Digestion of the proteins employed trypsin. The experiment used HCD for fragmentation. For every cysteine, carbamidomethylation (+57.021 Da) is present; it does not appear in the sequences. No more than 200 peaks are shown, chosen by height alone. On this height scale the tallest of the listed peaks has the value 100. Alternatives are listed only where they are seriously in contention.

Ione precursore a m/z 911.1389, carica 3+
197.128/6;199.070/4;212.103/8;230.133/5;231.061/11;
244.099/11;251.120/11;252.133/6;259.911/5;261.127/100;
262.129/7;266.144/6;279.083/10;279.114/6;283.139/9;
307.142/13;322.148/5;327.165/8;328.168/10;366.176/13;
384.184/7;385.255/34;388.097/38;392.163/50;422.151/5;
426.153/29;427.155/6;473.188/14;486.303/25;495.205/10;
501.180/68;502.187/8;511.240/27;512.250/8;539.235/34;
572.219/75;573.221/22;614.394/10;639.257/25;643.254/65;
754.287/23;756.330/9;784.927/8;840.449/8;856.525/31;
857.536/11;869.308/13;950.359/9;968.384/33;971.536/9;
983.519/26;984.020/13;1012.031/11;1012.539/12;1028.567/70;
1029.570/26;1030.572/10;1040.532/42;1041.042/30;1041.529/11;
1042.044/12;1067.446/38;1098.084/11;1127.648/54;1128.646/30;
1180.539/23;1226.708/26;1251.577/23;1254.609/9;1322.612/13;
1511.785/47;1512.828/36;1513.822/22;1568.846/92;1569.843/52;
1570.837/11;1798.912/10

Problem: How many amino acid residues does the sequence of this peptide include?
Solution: 26 residues.

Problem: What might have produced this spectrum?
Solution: IM(+15.99)MFIGGPATQGPGMVVGDELKTPIR
Probability correct: 98%

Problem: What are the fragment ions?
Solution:
b2: 261.127
y15: 1568.846
y9: 1028.567
y10: 1127.648
y15 13C: 1569.843
b3: 392.163
y21 2+: 1040.532
b4: 539.235
y3: 385.255
y7: 856.525
y10 13C: 1128.646
y21 2+ 13C: 1041.042
internal M(+15.99)MF: 426.153
a4: 511.240
y9 13C: 1029.570
y19 2+: 983.519
y11: 1226.708
y4: 486.303
y19 2+ 13C: 984.020
y20 2+ 13C: 1012.539
y15 13C2: 1570.837
y7 13C: 857.536
internal MF-CO: 251.120
y20 2+: 1012.031
internal M(+15.99)M: 279.083
y9 13C2: 1030.572
b3-CH4SO: 328.168
y5: 614.394
internal QGP: 283.139
y8: 971.536
y15 2+: 784.927
internal GPAT: 327.165
internal GGP: 212.103
y16-NH3 2+: 840.449
b2 13C: 262.129
internal TQGP: 384.184
internal M(+15.99)MF 13C: 427.155
internal MF: 279.114
b2-CH4SO: 197.128